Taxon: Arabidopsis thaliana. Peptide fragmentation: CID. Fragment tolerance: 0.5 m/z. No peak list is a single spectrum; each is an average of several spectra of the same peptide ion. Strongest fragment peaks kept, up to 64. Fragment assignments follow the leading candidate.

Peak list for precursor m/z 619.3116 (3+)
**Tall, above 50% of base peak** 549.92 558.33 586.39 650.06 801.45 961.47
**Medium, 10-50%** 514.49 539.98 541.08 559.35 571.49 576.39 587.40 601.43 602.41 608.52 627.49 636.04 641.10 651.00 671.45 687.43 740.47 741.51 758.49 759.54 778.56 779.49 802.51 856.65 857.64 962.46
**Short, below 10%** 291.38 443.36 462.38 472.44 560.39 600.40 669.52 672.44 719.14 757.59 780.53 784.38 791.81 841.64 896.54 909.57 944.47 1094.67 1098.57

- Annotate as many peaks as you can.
  443.36: b4, 549.92: y9++, 558.33: b5, 559.35: b5 M+1, 576.39: b10-H2O++, 586.39: y5, 587.40: y5 M+1, 636.04: b11++, 650.06: y11++, 669.52: y6-H2O, 671.45: b6, 672.44: b6 M+1, 687.43: y6, 740.47: b7-H2O, 741.51: b7-H2O M+1, 758.49: b7, 759.54: b7 M+1, 778.56: y14++, 791.81: b14++, 801.45: y7, 802.51: y7 M+1, 841.64: b15++, 944.47: y8-NH3, 961.47: y8, 962.46: y8 M+1, 1098.57: y9

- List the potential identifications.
  1. [+144.1021]-GVAADLSHC[+57.0215]NTPSQVR (confidence 99%)

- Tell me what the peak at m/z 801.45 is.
  You are looking at y7 at m/z 801.45, which corresponds to the last 7 residues (NTPSQVR), charge 1+.

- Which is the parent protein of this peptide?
  Malate dehydrogenase, chloroplastic (At3g47520, Q9SN86), residues 121 to 136.

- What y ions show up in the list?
  y5, y6, y7, y8, y9, y11 and y14.

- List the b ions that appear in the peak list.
  b4, b5, b6, b7, b11, b14 and b15.